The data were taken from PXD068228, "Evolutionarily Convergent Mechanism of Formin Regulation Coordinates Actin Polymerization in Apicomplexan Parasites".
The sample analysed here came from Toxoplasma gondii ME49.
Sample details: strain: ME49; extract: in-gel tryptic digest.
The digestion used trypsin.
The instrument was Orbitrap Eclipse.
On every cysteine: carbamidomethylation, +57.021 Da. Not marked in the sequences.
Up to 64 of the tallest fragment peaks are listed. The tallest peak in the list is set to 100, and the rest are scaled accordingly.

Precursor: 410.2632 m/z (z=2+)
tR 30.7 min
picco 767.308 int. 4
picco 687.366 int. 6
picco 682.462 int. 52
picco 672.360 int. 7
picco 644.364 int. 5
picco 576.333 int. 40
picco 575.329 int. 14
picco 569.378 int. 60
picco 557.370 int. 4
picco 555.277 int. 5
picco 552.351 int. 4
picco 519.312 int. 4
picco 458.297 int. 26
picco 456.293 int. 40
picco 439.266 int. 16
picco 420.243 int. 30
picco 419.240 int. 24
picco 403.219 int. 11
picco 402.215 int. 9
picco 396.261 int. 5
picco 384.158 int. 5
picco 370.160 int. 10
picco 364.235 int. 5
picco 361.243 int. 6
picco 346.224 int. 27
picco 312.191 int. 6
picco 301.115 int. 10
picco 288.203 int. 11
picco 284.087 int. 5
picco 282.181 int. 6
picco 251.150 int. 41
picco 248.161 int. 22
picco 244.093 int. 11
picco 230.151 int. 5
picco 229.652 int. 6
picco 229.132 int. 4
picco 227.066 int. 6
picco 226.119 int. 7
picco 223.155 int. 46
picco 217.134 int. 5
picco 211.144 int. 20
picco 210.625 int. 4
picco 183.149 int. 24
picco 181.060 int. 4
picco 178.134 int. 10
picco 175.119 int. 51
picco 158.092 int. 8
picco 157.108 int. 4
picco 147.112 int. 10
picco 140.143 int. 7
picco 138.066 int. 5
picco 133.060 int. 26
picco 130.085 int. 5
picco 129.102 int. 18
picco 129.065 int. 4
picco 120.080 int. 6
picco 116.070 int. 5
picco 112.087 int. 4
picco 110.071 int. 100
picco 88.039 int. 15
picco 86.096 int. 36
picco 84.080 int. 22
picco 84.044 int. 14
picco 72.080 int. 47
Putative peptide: HLLPLAR (99%)
Formula: C38H66N12O8
Calculated monoisotopic mass: 818.5127 Da
Precursor error: -1.0 ppm
Backbone bonds with an ion: 4 of 6
Source protein: Phospholipase (TGME49_306330, S8EYN1)
Location: 226-232
Organism: Toxoplasma gondii
Residues whose order the peaks leave open: P4-A6
Peak identities: 175.119: y1, 456.293: y4, 569.378: y5, 682.462: y6, 251.150: b2, 364.235: b3, 157.108: y1-H2O, 158.092: y1-NH3, 229.132: y2-NH3, 439.266: y4-NH3, 552.351: y5-NH3, 346.224: b3-H2O, 223.155: a2, 183.149: int(LP-CO), 211.144: int(LP), 282.181: int(PLA), 86.096: L/I immonium, 110.071: H immonium, 112.087: R-NH3 immonium